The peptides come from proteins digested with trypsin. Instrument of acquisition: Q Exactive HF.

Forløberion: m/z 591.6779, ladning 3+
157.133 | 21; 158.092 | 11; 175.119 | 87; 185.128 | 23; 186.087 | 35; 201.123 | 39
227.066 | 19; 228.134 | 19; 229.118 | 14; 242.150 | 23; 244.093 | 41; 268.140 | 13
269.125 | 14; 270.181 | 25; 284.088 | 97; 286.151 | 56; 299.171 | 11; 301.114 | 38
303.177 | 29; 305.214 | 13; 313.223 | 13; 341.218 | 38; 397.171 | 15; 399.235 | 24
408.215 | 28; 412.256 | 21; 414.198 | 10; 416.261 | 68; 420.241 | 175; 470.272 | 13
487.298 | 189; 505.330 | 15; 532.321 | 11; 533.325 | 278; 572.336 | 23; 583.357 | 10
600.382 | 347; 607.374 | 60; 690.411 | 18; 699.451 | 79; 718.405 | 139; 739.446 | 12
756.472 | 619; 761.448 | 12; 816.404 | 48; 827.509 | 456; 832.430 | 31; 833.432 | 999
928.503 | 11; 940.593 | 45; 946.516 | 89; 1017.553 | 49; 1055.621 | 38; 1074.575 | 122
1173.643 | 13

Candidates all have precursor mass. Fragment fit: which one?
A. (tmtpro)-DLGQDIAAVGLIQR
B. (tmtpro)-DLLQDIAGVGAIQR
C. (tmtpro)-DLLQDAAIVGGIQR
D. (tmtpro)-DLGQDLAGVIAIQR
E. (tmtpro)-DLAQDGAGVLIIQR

D, (tmtpro)-DLGQDLAGVIAIQR.

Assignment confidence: 0.99
Fragment annotation: internal LA-CO at 157.13, y(1)-NH3+ at 158.09, y(1)+ at 175.12, internal LA at 185.13, internal GQ at 186.09, internal DL-CO at 201.12, internal AGV at 228.13, internal DL at 229.12, internal IQ at 242.15, internal QD at 244.09, internal GVI at 270.18, y(2)-NH3+ at 286.15, internal LGQ at 299.17, internal GQD at 301.11, y(2)+ at 303.18, whole tag at 305.21, internal LAGV at 341.22, y(3)-NH3+ at 399.24, internal LGQD at 414.20, y(3)+ at 416.26, b(1)+ at 420.24, y(4)-NH3+ at 470.27, y(4)+ at 487.30, a(2)+ at 505.33, b(2)+ at 533.33, b(3)-H2O+ at 572.34, y(5)-NH3+ at 583.36, y(5)+ at 600.38, a(4)+ at 690.41, y(6)+ at 699.45, b(4)+ at 718.41, y(7)-NH3+ at 739.45, y(7)+ at 756.47, b(5)-NH3+ at 816.40, y(8)+ at 827.51, b(5)+ at 833.43, b(6)-H2O+ at 928.50, y(9)+ at 940.59, b(6)+ at 946.52, b(7)+ at 1017.55, y(10)+ at 1055.62, b(8)+ at 1074.58, b(9)+ at 1173.64